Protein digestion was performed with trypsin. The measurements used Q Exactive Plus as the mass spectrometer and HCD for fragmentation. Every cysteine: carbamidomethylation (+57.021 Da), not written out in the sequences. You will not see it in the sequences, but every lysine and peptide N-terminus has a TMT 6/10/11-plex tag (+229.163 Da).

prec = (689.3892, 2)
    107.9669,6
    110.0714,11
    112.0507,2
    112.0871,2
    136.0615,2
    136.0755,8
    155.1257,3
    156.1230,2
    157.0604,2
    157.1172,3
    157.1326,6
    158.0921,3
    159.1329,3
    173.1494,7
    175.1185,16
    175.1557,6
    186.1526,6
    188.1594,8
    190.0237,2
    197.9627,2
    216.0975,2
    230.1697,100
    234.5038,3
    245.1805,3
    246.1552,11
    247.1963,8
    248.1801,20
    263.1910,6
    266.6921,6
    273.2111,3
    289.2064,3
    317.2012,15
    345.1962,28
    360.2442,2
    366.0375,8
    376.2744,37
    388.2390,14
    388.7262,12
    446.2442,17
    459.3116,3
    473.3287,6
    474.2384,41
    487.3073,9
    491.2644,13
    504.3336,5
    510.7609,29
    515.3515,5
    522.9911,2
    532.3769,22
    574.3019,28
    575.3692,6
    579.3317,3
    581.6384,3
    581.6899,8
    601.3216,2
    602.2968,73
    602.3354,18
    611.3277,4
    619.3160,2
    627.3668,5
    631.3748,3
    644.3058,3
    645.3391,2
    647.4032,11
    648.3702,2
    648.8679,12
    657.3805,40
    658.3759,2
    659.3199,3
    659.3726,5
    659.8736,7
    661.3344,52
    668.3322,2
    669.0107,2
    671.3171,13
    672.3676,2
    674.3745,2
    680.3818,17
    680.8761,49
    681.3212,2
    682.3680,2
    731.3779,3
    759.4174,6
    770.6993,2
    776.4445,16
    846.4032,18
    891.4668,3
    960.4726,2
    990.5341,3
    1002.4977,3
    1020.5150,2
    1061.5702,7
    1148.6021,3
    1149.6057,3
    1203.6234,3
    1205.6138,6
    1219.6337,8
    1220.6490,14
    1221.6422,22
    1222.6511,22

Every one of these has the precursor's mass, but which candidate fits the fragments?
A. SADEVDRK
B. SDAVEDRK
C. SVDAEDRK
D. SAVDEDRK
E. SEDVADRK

Answer: D
b and y ion matches: 10 for A, 11 for B, 11 for C, 16 for D and 9 for E.

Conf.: 99%
Ion assignments:
y1: 376.2744
y2: 532.3769
y3: 647.4032
y4: 776.4445
y4²⁺: 388.7262
y5: 891.4668
y5²⁺: 446.2442
y6: 990.5341
y7: 1061.5702
b1: 317.2012
b2: 388.2390
b3: 487.3073
b4: 602.3354
b5: 731.3779
b6: 846.4032
b7: 1002.4977
y2-NH3: 515.3515
y4-NH3: 759.4174
a1: 289.2064
a2: 360.2442
a3: 459.3116
parent-H2O²⁺: 680.3818
parent-NH3²⁺: 680.8761
immonium R-NH3: 112.0871
intact tag: 230.1697